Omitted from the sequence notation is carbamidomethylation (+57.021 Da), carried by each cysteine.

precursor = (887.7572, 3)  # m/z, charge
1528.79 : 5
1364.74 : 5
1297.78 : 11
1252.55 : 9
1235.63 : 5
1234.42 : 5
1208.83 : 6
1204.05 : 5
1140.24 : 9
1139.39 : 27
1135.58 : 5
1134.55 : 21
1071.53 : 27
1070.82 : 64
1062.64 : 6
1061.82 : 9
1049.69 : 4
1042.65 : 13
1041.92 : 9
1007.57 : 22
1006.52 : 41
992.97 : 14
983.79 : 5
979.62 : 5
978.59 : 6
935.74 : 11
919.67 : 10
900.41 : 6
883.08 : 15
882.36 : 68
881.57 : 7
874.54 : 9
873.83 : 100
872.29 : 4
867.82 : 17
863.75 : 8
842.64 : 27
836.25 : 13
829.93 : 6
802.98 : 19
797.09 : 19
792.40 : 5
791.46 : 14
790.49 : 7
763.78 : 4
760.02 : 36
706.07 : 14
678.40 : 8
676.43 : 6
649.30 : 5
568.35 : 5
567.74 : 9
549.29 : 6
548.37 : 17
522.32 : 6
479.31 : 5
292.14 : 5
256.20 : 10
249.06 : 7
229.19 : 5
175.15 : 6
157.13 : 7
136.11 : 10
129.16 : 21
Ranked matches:
1) (carb)-LVEHGVNADTGDLYKSENQPFER (0.70)
What each peak is:
1528.79 : 5 none
1364.74 : 5 b13
1297.78 : 11 y10
1252.55 : 9 none
1235.63 : 5 none
1234.42 : 5 none
1208.83 : 6 none
1204.05 : 5 none
1140.24 : 9 none
1139.39 : 27 y20^2
1135.58 : 5 y9 iso1
1134.55 : 21 y9
1071.53 : 27 none
1070.82 : 64 y19^2
1062.64 : 6 none
1061.82 : 9 none
1049.69 : 4 none
1042.65 : 13 none
1041.92 : 9 y18^2
1007.57 : 22 y8 iso1
1006.52 : 41 y8
992.97 : 14 none
983.79 : 5 none
979.62 : 5 none
978.59 : 6 b9
935.74 : 11 y16^2
919.67 : 10 y7
900.41 : 6 none
883.08 : 15 none
882.36 : 68 none
881.57 : 7 none
874.54 : 9 none
873.83 : 100 none
872.29 : 4 none
867.82 : 17 none
863.75 : 8 none
842.64 : 27 y14^2
836.25 : 13 none
829.93 : 6 none
802.98 : 19 y21^3
797.09 : 19 y21-18^3 or y21-17^3
792.40 : 5 none
791.46 : 14 none
790.49 : 7 y6
763.78 : 4 none
760.02 : 36 y20^3
706.07 : 14 y11^2
678.40 : 8 b6
676.43 : 6 y5
649.30 : 5 y10^2
568.35 : 5 none
567.74 : 9 y9^2
549.29 : 6 y4 iso1
548.37 : 17 y4
522.32 : 6 b4
479.31 : 5 none
292.14 : 5 none
256.20 : 10 b2
249.06 : 7 none
229.19 : 5 none
175.15 : 6 y1
157.13 : 7 none
136.11 : 10 Imm-Y
129.16 : 21 a1

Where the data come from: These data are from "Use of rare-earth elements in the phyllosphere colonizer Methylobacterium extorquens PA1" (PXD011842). Derived from Methylorubrum extorquens PA1. The sample: strain: PA1; material: bacterial cells; setting: in planta (Arabidopsis thaliana phyllosphere). enzyme=trypsin. Instrument: Orbitrap Fusion (fragmentation by HCD). Fragments were measured at unit resolution, so match them within 0.5 m/z.